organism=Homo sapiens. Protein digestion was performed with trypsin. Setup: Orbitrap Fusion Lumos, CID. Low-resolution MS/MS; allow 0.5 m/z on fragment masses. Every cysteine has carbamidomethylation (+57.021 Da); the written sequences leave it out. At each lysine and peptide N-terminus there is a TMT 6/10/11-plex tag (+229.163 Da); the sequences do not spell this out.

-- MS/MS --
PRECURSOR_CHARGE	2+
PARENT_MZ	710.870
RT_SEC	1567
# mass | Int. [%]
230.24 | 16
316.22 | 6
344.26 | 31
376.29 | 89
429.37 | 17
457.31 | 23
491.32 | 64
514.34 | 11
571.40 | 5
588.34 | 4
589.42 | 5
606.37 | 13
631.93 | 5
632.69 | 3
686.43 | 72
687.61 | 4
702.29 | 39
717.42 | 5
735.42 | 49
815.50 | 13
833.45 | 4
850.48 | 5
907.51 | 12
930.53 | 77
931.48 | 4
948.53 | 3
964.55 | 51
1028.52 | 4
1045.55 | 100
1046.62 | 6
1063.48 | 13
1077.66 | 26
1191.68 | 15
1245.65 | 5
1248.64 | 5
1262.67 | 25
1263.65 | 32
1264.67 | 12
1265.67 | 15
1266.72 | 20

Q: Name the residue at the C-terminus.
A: Lysine, K.

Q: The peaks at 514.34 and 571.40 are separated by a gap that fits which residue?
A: Subtraction gives 57.06, which matches the residue mass of glycine (G) (57.02).

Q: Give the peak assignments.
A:
| m/z | ion |
|---|---|
| 376.29 | y1 |
| 491.32 | y2 |
| 606.37 | y3 |
| 735.42 | y4 |
| 850.48 | y5 |
| 907.51 | y6 |
| 964.55 | y7 |
| 1077.66 | y8 |
| 344.26 | b1 |
| 457.31 | b2 |
| 514.34 | b3 |
| 571.40 | b4 |
| 686.43 | b5 |
| 815.50 | b6 |
| 930.53 | b7 |
| 1045.55 | b8 |
| 588.34 | y3-18 |
| 589.42 | y3-17 |
| 717.42 | y4-18 |
| 833.45 | y5-17 |
| 1028.52 | b8-17 |
| 316.22 | a1 |
| 429.37 | a2 |
| 702.29 | p-18(2+) |
| 687.61 | b5+i |
| 931.48 | b7+i |
| 1046.62 | b8+i |

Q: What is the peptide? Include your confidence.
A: NIGGDEDDK - confident, 99%

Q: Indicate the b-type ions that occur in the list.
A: b1, b2, b3, b4, b5, b6, b7 and b8.